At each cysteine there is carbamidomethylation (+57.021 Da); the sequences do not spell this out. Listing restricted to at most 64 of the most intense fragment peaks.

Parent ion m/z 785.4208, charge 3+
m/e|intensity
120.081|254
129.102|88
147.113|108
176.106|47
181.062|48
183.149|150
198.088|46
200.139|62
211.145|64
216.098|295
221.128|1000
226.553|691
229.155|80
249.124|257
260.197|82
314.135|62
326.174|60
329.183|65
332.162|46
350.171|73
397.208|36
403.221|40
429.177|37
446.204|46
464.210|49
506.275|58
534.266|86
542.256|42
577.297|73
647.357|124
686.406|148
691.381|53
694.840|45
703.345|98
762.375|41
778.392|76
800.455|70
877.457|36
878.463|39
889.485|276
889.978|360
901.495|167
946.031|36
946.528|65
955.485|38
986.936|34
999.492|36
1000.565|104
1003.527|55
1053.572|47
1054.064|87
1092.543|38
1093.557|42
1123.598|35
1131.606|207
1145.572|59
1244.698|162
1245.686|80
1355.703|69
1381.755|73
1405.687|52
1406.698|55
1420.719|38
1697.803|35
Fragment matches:
y1 +K 147.113
y2 +I 260.197
y6 686.406
y7 +N 800.455
y8 +T 901.495
y9 +V 1000.565
y10 +M 1131.606
y11 +L 1244.698
y12 +H 1381.755
y12++ 691.381
y16++ 889.485
y17++ +L 946.031
y19++ +TN 1053.572
b2 +TF 249.124
b3 +T 350.171
b4 +N 464.210
b5 +L 577.297
y1-H2O 129.102
b3-H2O 332.162
b4-H2O 446.204
b9-H2O 955.485
b10-H2O 1092.543
a2 221.128
internal LP-CO 183.149
internal TN-H2O 198.088
internal LP 211.145
internal TN 216.098
internal PTD 314.135
internal TNL 329.183
internal PIDA 397.208
internal PIDAH 534.266
imm. F 120.081
y17++ M+1 946.528
Peptide matches: {"TFTNLPIDAHLMVTNPTDLIK": "99%"}
Error: +2.3 ppm; Bonds covered: 13 of 20; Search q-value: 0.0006; Species: Fervidobacterium changbaicum; Precursor neutral mass: 2353.241 Da

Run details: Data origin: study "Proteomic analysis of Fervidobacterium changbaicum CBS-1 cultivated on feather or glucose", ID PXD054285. Species of origin: Fervidobacterium changbaicum. The sample: strain: CBS-1; genome: CP026721. The digest was prepared with trypsin. Acquisition was done on Orbitrap Exploris 480.